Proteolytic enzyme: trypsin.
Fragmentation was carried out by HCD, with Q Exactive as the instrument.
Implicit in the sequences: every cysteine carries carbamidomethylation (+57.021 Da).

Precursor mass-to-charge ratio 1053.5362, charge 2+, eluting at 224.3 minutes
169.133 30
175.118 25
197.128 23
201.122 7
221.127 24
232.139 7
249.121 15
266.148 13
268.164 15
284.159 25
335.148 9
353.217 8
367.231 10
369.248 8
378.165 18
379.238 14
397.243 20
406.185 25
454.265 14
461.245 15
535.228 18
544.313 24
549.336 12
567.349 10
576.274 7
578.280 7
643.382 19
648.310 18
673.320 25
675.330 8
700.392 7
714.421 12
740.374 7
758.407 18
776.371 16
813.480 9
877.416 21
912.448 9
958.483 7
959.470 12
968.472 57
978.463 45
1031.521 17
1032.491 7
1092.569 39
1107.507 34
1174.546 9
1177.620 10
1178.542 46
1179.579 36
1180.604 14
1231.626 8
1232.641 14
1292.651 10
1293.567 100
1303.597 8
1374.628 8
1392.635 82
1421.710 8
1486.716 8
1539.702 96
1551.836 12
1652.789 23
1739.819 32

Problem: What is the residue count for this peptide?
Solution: It contains 19 residues.

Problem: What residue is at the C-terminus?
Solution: Arginine (R)

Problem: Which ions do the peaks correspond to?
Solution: y1 175.12, y2 335.15, y3 406.19, y4 535.23, y5 648.31, y6 776.37, y7 877.42, y8 978.46, y9 1107.51, y10 1178.54, y11 1293.57, y12 1392.64, y13 1539.70, y14 1652.79, y15 1739.82, y17^2 968.47, b3 268.16, b4 367.23, b5 454.27, b6 567.35, b7 714.42, b8 813.48, y12-H2O 1374.63, y17-H2O^2 959.47, b6-H2O 549.34, internal PV-CO 169.13, internal PV 197.13, internal SL 201.12, internal PVS-H2O 266.15, internal PVS 284.16, internal IPVS 397.24, internal PVSLF 544.31, internal PVSLFV 643.38

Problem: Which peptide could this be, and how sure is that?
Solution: GIPVSLFVDAETTQLEACR
Certainty: very likely, 90%
Also possible: n/a

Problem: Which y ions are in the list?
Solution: y1, y2, y3, y4, y5, y6, y7, y8, y9, y10, y11, y12, y13, y14, y15 and y17.

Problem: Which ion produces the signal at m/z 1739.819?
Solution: The ion y15 accounts for m/z 1739.819: the last 15 residues (SLFVDAETTQLEACR), charge 1+.

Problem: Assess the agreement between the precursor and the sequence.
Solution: Taking 1053.5304 as the calculated m/z, the error equals +5.5 ppm.